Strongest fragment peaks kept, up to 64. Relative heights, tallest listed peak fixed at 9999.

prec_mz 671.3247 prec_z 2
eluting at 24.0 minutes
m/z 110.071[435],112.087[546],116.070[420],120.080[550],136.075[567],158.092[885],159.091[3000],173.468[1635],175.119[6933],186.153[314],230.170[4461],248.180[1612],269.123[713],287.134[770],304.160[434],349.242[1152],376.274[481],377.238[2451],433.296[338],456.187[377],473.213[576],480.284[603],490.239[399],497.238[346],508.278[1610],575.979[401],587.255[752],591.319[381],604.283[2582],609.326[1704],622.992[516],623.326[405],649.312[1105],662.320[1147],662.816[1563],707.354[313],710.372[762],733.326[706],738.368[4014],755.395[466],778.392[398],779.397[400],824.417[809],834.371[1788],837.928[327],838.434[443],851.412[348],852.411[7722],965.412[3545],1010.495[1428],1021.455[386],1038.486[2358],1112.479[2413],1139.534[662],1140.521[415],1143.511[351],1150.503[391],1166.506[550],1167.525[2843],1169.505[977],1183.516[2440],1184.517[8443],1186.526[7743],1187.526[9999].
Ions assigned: 112.087 -> imm R-NH3 | 120.080 -> imm F | 158.092 -> y1-NH3+ | 159.091 -> imm W | 175.119 -> y1+ | 230.170 -> tag ion | 287.134 -> y2-NH3+ | 304.160 -> y2+ | 349.242 -> a1+ | 377.238 -> b1+ | 473.213 -> y3-NH3+ | 480.284 -> a2+ | 490.239 -> y3+ | 508.278 -> b2+ | 587.255 -> y4-NH3+ | 591.319 -> b3-H2O+ | 604.283 -> y4+ | 609.326 -> b3+ | 662.320 -> precursor-H2O++ | 662.816 -> precursor-NH3++ | 710.372 -> a4+ | 733.326 -> y5+ | 738.368 -> b4+ | 824.417 -> a5+ | 834.371 -> y6+ | 852.411 -> b5+ | 965.412 -> y7+ | 1010.495 -> a6+ | 1021.455 -> b6-NH3+ | 1038.486 -> b6+ | 1139.534 -> a7+ | 1150.503 -> b7-NH3+ | 1167.525 -> b7+
Possible sequences:
1. [+229.1629]-FMTENWER, probability 99%
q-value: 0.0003; Species: Chaetomium thermophilum; Stretches of unproven order: none

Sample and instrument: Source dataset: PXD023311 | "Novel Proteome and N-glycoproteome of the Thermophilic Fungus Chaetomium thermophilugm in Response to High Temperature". Derived from Thermochaetoides thermophila. Proteins were subjected to digestion with trypsin. Instrument: Q Exactive Plus (fragmentation by HCD).